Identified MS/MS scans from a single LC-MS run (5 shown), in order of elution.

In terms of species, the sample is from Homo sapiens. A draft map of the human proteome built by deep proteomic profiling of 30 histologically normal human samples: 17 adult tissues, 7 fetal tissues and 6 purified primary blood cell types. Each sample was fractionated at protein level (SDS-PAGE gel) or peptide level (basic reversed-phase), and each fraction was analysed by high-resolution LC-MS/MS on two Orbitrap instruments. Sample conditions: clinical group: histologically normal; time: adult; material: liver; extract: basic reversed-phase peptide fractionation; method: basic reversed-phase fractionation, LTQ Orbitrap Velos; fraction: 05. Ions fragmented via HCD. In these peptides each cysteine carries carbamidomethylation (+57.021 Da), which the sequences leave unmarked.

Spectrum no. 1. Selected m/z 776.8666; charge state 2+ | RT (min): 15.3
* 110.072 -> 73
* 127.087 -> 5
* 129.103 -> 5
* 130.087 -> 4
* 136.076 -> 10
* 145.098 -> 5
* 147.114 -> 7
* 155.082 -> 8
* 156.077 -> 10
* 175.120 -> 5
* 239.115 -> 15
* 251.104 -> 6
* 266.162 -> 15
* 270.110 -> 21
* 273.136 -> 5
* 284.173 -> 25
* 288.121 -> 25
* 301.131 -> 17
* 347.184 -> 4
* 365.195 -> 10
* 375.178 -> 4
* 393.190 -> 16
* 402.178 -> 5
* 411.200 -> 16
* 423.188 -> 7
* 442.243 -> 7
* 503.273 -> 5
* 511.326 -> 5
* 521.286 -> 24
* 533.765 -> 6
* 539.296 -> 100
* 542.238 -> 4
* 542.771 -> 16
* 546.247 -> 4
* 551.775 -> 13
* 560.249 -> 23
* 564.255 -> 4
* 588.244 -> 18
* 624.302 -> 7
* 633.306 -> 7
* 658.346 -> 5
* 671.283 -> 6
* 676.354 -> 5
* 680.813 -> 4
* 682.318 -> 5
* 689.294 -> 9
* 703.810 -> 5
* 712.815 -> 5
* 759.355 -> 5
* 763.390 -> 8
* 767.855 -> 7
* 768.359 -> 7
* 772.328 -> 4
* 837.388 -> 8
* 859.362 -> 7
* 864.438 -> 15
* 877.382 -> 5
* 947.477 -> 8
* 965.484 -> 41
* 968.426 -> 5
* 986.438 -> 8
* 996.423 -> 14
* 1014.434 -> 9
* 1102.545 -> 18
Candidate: ATDYHTTSHPGTHK
Assignment confidence: very high, 99%
Alternative assignments: none in contention
Formula: C66H97N21O23
Precursor mass error: +7.7 ppm
Residues whose order the peaks leave open: A1-D3, G11-T12
Fragment ions:
* 110.072 -> 73 (imm(H))
* 127.087 -> 5 (n/a)
* 129.103 -> 5 (y(1)-H2O)
* 130.087 -> 4 (y(1)-NH3)
* 136.076 -> 10 (imm(Y))
* 145.098 -> 5 (a(2))
* 147.114 -> 7 (y(1))
* 155.082 -> 8 (b(2)-H2O)
* 156.077 -> 10 (n/a)
* 175.120 -> 5 (n/a)
* 239.115 -> 15 (int. HT)
* 251.104 -> 6 (n/a)
* 266.162 -> 15 (y(2)-H2O)
* 270.110 -> 21 (b(3)-H2O)
* 273.136 -> 5 (int. YH-CO)
* 284.173 -> 25 (y(2))
* 288.121 -> 25 (b(3))
* 301.131 -> 17 (int. YH)
* 347.184 -> 4 (n/a)
* 365.195 -> 10 (n/a)
* 375.178 -> 4 (n/a)
* 393.190 -> 16 (int. HPGT)
* 402.178 -> 5 (int. YHT)
* 411.200 -> 16 (n/a)
* 423.188 -> 7 (n/a)
* 442.243 -> 7 (y(4))
* 503.273 -> 5 (n/a)
* 511.326 -> 5 (n/a)
* 521.286 -> 24 (y(5)-H2O)
* 533.765 -> 6 (n/a)
* 539.296 -> 100 (y(5))
* 542.238 -> 4 (n/a)
* 542.771 -> 16 (y(10)-H2O^2)
* 546.247 -> 4 (n/a)
* 551.775 -> 13 (y(10)^2)
* 560.249 -> 23 (a(5))
* 564.255 -> 4 (n/a)
* 588.244 -> 18 (b(5))
* 624.302 -> 7 (y(11)-H2O^2)
* 633.306 -> 7 (y(11)^2)
* 658.346 -> 5 (y(6)-H2O)
* 671.283 -> 6 (b(6)-H2O)
* 676.354 -> 5 (y(6))
* 680.813 -> 4 (n/a)
* 682.318 -> 5 (n/a)
* 689.294 -> 9 (b(6))
* 703.810 -> 5 (b(13)^2)
* 712.815 -> 5 (n/a)
* 759.355 -> 5 (n/a)
* 763.390 -> 8 (y(7))
* 767.855 -> 7 (p-H2O^2)
* 768.359 -> 7 (p-H2O^2 iso1)
* 772.328 -> 4 (b(7)-H2O)
* 837.388 -> 8 (n/a)
* 859.362 -> 7 (b(8)-H2O)
* 864.438 -> 15 (y(8))
* 877.382 -> 5 (n/a)
* 947.477 -> 8 (y(9)-H2O)
* 965.484 -> 41 (y(9))
* 968.426 -> 5 (n/a)
* 986.438 -> 8 (a(9))
* 996.423 -> 14 (b(9)-H2O)
* 1014.434 -> 9 (b(9))
* 1102.545 -> 18 (y(10))

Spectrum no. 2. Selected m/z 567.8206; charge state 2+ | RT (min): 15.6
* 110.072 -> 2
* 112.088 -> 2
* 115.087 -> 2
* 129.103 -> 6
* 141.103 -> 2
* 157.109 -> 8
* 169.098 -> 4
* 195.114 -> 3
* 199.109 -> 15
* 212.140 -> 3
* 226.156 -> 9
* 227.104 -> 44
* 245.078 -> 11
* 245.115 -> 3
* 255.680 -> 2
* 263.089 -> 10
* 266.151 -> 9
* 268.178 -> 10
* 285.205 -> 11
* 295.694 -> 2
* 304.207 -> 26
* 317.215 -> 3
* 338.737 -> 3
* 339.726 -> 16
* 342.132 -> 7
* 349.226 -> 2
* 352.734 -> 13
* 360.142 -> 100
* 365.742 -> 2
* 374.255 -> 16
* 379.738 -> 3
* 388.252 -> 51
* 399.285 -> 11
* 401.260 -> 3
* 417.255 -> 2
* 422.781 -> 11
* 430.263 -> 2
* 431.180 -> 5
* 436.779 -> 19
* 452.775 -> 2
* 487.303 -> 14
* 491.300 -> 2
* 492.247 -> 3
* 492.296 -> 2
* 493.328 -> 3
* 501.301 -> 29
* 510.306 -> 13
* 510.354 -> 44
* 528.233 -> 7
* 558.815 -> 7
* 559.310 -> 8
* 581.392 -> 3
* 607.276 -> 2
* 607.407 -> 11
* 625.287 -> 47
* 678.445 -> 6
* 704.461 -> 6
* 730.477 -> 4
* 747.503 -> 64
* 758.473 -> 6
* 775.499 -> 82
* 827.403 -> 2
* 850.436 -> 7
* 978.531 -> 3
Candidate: RKPKPPAPED
Assignment confidence: very high, 99%
Alternative assignments: none in contention
Formula: C50H83N15O15
Precursor mass error: +6.5 ppm
Residues whose order the peaks leave open: P3-K4
Fragment ions:
* 110.072 -> 2 (n/a)
* 112.088 -> 2 (imm(R-NH3))
* 115.087 -> 2 (n/a)
* 129.103 -> 6 (n/a)
* 141.103 -> 2 (int. PA-CO)
* 157.109 -> 8 (n/a)
* 169.098 -> 4 (int. PA)
* 195.114 -> 3 (int. PP)
* 199.109 -> 15 (int. PE-CO)
* 212.140 -> 3 (n/a)
* 226.156 -> 9 (int. KP)
* 227.104 -> 44 (int. PE)
* 245.078 -> 11 (y(2)-H2O)
* 245.115 -> 3 (n/a)
* 255.680 -> 2 (n/a)
* 263.089 -> 10 (y(2))
* 266.151 -> 9 (int. PPA)
* 268.178 -> 10 (b(2)-NH3)
* 285.205 -> 11 (b(2))
* 295.694 -> 2 (b(5)-NH3^2)
* 304.207 -> 26 (b(5)^2)
* 317.215 -> 3 (n/a)
* 338.737 -> 3 (n/a)
* 339.726 -> 16 (n/a)
* 342.132 -> 7 (y(3)-H2O)
* 349.226 -> 2 (n/a)
* 352.734 -> 13 (b(6)^2)
* 360.142 -> 100 (y(3))
* 365.742 -> 2 (n/a)
* 374.255 -> 16 (n/a)
* 379.738 -> 3 (b(7)-NH3^2)
* 388.252 -> 51 (b(7)^2)
* 399.285 -> 11 (n/a)
* 401.260 -> 3 (n/a)
* 417.255 -> 2 (n/a)
* 422.781 -> 11 (n/a)
* 430.263 -> 2 (n/a)
* 431.180 -> 5 (y(4))
* 436.779 -> 19 (b(8)^2)
* 452.775 -> 2 (n/a)
* 487.303 -> 14 (n/a)
* 491.300 -> 2 (int. PKPPA)
* 492.247 -> 3 (int. PPAPE)
* 492.296 -> 2 (b(9)-H2O^2)
* 493.328 -> 3 (b(4)-NH3)
* 501.301 -> 29 (b(9)^2)
* 510.306 -> 13 (n/a)
* 510.354 -> 44 (b(4))
* 528.233 -> 7 (y(5))
* 558.815 -> 7 (p-H2O^2)
* 559.310 -> 8 (p-NH3^2)
* 581.392 -> 3 (n/a)
* 607.276 -> 2 (y(6)-H2O)
* 607.407 -> 11 (b(5))
* 625.287 -> 47 (y(6))
* 678.445 -> 6 (n/a)
* 704.461 -> 6 (b(6))
* 730.477 -> 4 (n/a)
* 747.503 -> 64 (a(7))
* 758.473 -> 6 (b(7)-NH3)
* 775.499 -> 82 (b(7))
* 827.403 -> 2 (n/a)
* 850.436 -> 7 (y(8))
* 978.531 -> 3 (y(9))

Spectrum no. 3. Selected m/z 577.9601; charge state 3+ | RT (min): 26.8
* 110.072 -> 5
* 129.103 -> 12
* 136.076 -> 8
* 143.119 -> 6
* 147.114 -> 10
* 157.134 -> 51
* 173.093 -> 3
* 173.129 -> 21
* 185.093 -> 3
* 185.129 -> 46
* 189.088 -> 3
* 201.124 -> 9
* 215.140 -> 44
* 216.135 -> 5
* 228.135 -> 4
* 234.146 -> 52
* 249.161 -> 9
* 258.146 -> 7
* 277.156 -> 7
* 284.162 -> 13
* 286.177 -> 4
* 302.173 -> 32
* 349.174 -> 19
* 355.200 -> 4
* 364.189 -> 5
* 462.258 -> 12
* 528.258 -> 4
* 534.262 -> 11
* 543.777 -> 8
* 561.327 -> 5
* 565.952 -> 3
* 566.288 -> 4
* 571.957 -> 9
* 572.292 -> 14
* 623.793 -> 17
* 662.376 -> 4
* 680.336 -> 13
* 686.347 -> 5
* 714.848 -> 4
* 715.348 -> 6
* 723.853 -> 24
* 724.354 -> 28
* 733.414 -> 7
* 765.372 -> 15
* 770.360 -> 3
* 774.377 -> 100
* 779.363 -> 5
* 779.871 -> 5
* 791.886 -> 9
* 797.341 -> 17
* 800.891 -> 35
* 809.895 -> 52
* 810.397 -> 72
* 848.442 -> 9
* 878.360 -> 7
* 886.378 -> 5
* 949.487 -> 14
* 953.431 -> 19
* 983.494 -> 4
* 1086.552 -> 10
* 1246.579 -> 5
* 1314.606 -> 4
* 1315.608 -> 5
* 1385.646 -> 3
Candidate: IATSLCHTDATVIDSK
Assignment confidence: very high, 99%
Alternative assignments: none in contention
Formula: C72H122N20O27S
Precursor mass error: +4.4 ppm
Residues whose order the peaks leave open: none
Fragment ions:
* 110.072 -> 5 (imm(H))
* 129.103 -> 12 (y(1)-H2O)
* 136.076 -> 8 (n/a)
* 143.119 -> 6 (n/a)
* 147.114 -> 10 (y(1))
* 157.134 -> 51 (a(2))
* 173.093 -> 3 (int. AT)
* 173.129 -> 21 (int. SL-CO)
* 185.093 -> 3 (n/a)
* 185.129 -> 46 (b(2))
* 189.088 -> 3 (int. TS)
* 201.124 -> 9 (int. SL)
* 215.140 -> 44 (n/a)
* 216.135 -> 5 (y(2)-H2O)
* 228.135 -> 4 (n/a)
* 234.146 -> 52 (y(2))
* 249.161 -> 9 (n/a)
* 258.146 -> 7 (n/a)
* 277.156 -> 7 (n/a)
* 284.162 -> 13 (int. TSL-H2O)
* 286.177 -> 4 (b(3))
* 302.173 -> 32 (int. TSL)
* 349.174 -> 19 (y(3))
* 355.200 -> 4 (b(4)-H2O)
* 364.189 -> 5 (n/a)
* 462.258 -> 12 (y(4))
* 528.258 -> 4 (n/a)
* 534.262 -> 11 (n/a)
* 543.777 -> 8 (y(10)^2)
* 561.327 -> 5 (y(5))
* 565.952 -> 3 (n/a)
* 566.288 -> 4 (n/a)
* 571.957 -> 9 (p-H2O^3)
* 572.292 -> 14 (p-H2O^3 iso1)
* 623.793 -> 17 (y(11)^2)
* 662.376 -> 4 (y(6))
* 680.336 -> 13 (y(12)^2)
* 686.347 -> 5 (n/a)
* 714.848 -> 4 (y(13)-H2O^2)
* 715.348 -> 6 (y(13)-H2O^2 iso1)
* 723.853 -> 24 (y(13)^2)
* 724.354 -> 28 (y(13)^2 iso1)
* 733.414 -> 7 (y(7))
* 765.372 -> 15 (b(7)-H2O)
* 770.360 -> 3 (n/a)
* 774.377 -> 100 (y(14)^2)
* 779.363 -> 5 (n/a)
* 779.871 -> 5 (n/a)
* 791.886 -> 9 (n/a)
* 797.341 -> 17 (n/a)
* 800.891 -> 35 (y(15)-H2O^2)
* 809.895 -> 52 (y(15)^2)
* 810.397 -> 72 (y(15)^2 iso1)
* 848.442 -> 9 (y(8))
* 878.360 -> 7 (n/a)
* 886.378 -> 5 (n/a)
* 949.487 -> 14 (y(9))
* 953.431 -> 19 (n/a)
* 983.494 -> 4 (n/a)
* 1086.552 -> 10 (y(10))
* 1246.579 -> 5 (y(11))
* 1314.606 -> 4 (n/a)
* 1315.608 -> 5 (n/a)
* 1385.646 -> 3 (n/a)

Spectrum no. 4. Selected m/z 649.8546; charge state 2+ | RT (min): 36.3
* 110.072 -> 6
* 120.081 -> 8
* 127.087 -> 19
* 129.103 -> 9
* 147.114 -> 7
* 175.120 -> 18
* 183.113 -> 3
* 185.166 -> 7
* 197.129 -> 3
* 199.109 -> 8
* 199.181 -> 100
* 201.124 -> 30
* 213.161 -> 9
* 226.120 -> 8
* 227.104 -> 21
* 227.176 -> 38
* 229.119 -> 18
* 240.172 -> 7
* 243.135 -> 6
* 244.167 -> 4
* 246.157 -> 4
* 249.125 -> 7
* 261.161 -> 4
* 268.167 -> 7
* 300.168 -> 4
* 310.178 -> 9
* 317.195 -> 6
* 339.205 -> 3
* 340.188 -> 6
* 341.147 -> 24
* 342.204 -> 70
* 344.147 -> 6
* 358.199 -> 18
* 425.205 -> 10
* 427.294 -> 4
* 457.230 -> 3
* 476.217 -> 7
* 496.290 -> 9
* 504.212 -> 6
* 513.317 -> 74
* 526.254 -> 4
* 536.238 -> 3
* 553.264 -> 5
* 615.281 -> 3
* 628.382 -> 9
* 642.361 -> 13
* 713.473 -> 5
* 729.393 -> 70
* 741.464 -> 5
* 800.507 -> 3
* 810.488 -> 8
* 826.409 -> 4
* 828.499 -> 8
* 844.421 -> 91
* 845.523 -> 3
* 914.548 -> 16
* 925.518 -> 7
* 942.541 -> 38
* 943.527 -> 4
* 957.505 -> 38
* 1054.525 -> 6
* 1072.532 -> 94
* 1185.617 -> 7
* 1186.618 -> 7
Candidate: LLDIDSEPVAAR
Assignment confidence: very high, 99%
Alternative assignments: none in contention
Formula: C56H95N15O20
Precursor mass error: +5.3 ppm
Residues whose order the peaks leave open: P8-V9
Fragment ions:
* 110.072 -> 6 (n/a)
* 120.081 -> 8 (n/a)
* 127.087 -> 19 (n/a)
* 129.103 -> 9 (n/a)
* 147.114 -> 7 (n/a)
* 175.120 -> 18 (y(1))
* 183.113 -> 3 (n/a)
* 185.166 -> 7 (n/a)
* 197.129 -> 3 (int. PV)
* 199.109 -> 8 (int. EP-CO)
* 199.181 -> 100 (a(2))
* 201.124 -> 30 (int. LD-CO)
* 213.161 -> 9 (n/a)
* 226.120 -> 8 (n/a)
* 227.104 -> 21 (int. EP)
* 227.176 -> 38 (b(2))
* 229.119 -> 18 (int. LD)
* 240.172 -> 7 (n/a)
* 243.135 -> 6 (n/a)
* 244.167 -> 4 (n/a)
* 246.157 -> 4 (y(2))
* 249.125 -> 7 (n/a)
* 261.161 -> 4 (n/a)
* 268.167 -> 7 (int. PVA)
* 300.168 -> 4 (y(3)-NH3)
* 310.178 -> 9 (n/a)
* 317.195 -> 6 (y(3))
* 339.205 -> 3 (int. PVAA)
* 340.188 -> 6 (n/a)
* 341.147 -> 24 (n/a)
* 342.204 -> 70 (b(3))
* 344.147 -> 6 (int. DID)
* 358.199 -> 18 (n/a)
* 425.205 -> 10 (n/a)
* 427.294 -> 4 (n/a)
* 457.230 -> 3 (int. LDID)
* 476.217 -> 7 (n/a)
* 496.290 -> 9 (y(5)-NH3)
* 504.212 -> 6 (n/a)
* 513.317 -> 74 (y(5))
* 526.254 -> 4 (n/a)
* 536.238 -> 3 (n/a)
* 553.264 -> 5 (n/a)
* 615.281 -> 3 (n/a)
* 628.382 -> 9 (n/a)
* 642.361 -> 13 (y(6))
* 713.473 -> 5 (n/a)
* 729.393 -> 70 (y(7))
* 741.464 -> 5 (n/a)
* 800.507 -> 3 (n/a)
* 810.488 -> 8 (n/a)
* 826.409 -> 4 (y(8)-H2O)
* 828.499 -> 8 (n/a)
* 844.421 -> 91 (y(8))
* 845.523 -> 3 (n/a)
* 914.548 -> 16 (n/a)
* 925.518 -> 7 (n/a)
* 942.541 -> 38 (n/a)
* 943.527 -> 4 (n/a)
* 957.505 -> 38 (y(9))
* 1054.525 -> 6 (y(10)-H2O)
* 1072.532 -> 94 (y(10))
* 1185.617 -> 7 (y(11))
* 1186.618 -> 7 (y(11) iso1)

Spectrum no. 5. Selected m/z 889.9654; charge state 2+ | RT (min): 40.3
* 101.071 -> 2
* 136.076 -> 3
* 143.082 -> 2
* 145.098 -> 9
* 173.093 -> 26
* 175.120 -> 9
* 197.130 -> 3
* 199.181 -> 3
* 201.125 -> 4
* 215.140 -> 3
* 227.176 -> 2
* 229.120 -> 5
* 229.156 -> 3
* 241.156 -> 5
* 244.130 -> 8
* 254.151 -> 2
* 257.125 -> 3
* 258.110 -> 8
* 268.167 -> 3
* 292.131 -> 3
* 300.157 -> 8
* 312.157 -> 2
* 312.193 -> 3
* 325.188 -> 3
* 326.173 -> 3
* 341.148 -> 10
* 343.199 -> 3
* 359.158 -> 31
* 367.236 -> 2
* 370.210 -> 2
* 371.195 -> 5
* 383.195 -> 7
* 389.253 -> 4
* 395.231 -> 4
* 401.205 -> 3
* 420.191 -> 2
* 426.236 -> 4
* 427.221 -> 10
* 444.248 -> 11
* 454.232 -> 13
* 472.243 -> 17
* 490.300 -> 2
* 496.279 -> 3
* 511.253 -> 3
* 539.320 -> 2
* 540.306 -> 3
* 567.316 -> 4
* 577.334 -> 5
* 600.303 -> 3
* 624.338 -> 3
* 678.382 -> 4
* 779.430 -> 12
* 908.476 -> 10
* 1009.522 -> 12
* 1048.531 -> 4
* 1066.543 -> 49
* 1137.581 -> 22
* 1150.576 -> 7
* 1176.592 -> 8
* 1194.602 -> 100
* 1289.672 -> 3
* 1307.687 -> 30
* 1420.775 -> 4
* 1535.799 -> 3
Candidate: TAADLLGAGTETTSTTLR
Assignment confidence: very high, 99%
Alternative assignments: none in contention
Formula: C73H127N21O30
Precursor mass error: +5.9 ppm
Residues whose order the peaks leave open: T1-A2, T16-L17
Fragment ions:
* 101.071 -> 2 (n/a)
* 136.076 -> 3 (n/a)
* 143.082 -> 2 (int. AA)
* 145.098 -> 9 (a(2))
* 173.093 -> 26 (b(2))
* 175.120 -> 9 (y(1))
* 197.130 -> 3 (int. TL-H2O)
* 199.181 -> 3 (int. LL-CO)
* 201.125 -> 4 (int. DL-CO)
* 215.140 -> 3 (int. TL)
* 227.176 -> 2 (int. LL)
* 229.120 -> 5 (int. DL)
* 229.156 -> 3 (n/a)
* 241.156 -> 5 (n/a)
* 244.130 -> 8 (b(3))
* 254.151 -> 2 (n/a)
* 257.125 -> 3 (n/a)
* 258.110 -> 8 (int. AAD)
* 268.167 -> 3 (n/a)
* 292.131 -> 3 (n/a)
* 300.157 -> 8 (int. ADL)
* 312.157 -> 2 (n/a)
* 312.193 -> 3 (n/a)
* 325.188 -> 3 (n/a)
* 326.173 -> 3 (n/a)
* 341.148 -> 10 (b(4)-H2O)
* 343.199 -> 3 (n/a)
* 359.158 -> 31 (b(4))
* 367.236 -> 2 (n/a)
* 370.210 -> 2 (n/a)
* 371.195 -> 5 (int. AADL)
* 383.195 -> 7 (n/a)
* 389.253 -> 4 (y(3))
* 395.231 -> 4 (n/a)
* 401.205 -> 3 (n/a)
* 420.191 -> 2 (n/a)
* 426.236 -> 4 (n/a)
* 427.221 -> 10 (n/a)
* 444.248 -> 11 (a(5))
* 454.232 -> 13 (b(5)-H2O)
* 472.243 -> 17 (b(5))
* 490.300 -> 2 (y(4))
* 496.279 -> 3 (n/a)
* 511.253 -> 3 (n/a)
* 539.320 -> 2 (n/a)
* 540.306 -> 3 (n/a)
* 567.316 -> 4 (b(6)-H2O)
* 577.334 -> 5 (y(5))
* 600.303 -> 3 (n/a)
* 624.338 -> 3 (b(7)-H2O)
* 678.382 -> 4 (y(6))
* 779.430 -> 12 (y(7))
* 908.476 -> 10 (y(8))
* 1009.522 -> 12 (y(9))
* 1048.531 -> 4 (y(10)-H2O)
* 1066.543 -> 49 (y(10))
* 1137.581 -> 22 (y(11))
* 1150.576 -> 7 (n/a)
* 1176.592 -> 8 (y(12)-H2O)
* 1194.602 -> 100 (y(12))
* 1289.672 -> 3 (y(13)-H2O)
* 1307.687 -> 30 (y(13))
* 1420.775 -> 4 (y(14))
* 1535.799 -> 3 (y(15))